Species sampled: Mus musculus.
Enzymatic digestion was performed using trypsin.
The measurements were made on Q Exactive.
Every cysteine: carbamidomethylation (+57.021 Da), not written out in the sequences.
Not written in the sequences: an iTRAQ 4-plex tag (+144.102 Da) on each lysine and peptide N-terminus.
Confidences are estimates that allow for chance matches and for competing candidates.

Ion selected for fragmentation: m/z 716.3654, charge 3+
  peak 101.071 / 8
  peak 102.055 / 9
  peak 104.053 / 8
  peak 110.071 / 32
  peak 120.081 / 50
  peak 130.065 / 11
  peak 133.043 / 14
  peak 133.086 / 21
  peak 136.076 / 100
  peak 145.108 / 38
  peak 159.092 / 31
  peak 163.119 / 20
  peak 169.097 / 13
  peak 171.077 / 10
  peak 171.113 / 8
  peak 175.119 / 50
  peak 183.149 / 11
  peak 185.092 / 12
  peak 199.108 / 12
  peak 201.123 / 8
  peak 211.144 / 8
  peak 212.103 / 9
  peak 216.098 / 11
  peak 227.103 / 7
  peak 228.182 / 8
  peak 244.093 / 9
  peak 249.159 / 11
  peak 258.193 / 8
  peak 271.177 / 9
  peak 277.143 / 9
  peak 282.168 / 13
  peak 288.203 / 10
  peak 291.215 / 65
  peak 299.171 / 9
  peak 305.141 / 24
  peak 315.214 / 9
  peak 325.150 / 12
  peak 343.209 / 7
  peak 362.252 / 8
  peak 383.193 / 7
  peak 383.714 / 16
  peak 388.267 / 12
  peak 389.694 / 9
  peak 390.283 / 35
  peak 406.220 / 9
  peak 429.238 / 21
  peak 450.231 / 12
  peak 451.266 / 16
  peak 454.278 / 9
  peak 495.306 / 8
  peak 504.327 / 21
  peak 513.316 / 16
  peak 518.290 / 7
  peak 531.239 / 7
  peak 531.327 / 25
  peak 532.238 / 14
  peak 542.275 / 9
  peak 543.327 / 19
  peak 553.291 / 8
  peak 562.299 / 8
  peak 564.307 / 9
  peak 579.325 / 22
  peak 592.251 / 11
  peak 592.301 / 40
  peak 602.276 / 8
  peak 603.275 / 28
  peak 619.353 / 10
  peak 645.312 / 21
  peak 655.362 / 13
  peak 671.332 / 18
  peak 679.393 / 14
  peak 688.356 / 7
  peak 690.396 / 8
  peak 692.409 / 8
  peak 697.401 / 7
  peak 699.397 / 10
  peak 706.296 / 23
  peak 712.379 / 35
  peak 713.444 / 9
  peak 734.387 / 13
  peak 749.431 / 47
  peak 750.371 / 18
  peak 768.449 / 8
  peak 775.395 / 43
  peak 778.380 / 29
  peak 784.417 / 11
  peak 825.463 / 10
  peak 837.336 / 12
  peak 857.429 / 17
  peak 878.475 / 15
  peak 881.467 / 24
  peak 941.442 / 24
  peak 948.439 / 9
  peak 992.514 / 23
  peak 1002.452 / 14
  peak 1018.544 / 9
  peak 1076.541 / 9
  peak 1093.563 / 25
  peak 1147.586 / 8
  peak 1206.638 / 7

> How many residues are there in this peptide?
15 amino acid residues.

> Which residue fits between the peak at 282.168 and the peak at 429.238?
Difference 147.070, in line with phenylalanine (F) (residue mass 147.068).

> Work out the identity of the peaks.
101.071 -> immonium Q; 102.055 -> immonium E; 110.071 -> immonium H; 120.081 -> immonium F; 136.076 -> immonium Y; 145.108 -> whole tag; 159.092 -> immonium W; 175.119 -> y1; 271.177 -> y2-NH3; 282.168 -> b1; 288.203 -> y2; 299.171 -> internal GIQ; 389.694 -> b4++; 429.238 -> b2; 451.266 -> y3; 562.299 -> y4-NH3; 564.307 -> a3; 579.325 -> y4; 592.301 -> b3; 692.409 -> y5; 749.431 -> y6; 778.380 -> b4; 878.475 -> y7; 941.442 -> b5; 992.514 -> y8; 1076.541 -> y9-NH3; 1093.563 -> y9; 1206.638 -> y10

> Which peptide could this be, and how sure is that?
  HFYWYLTNEGIQYLR (99%)

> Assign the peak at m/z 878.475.
m/z 878.475 = y7; the last 7 residues (EGIQYLR), charge 1+.

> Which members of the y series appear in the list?
y1, y2, y3, y4, y5, y6, y7, y8, y9 and y10.

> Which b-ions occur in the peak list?
b1, b2, b3, b4 and b5.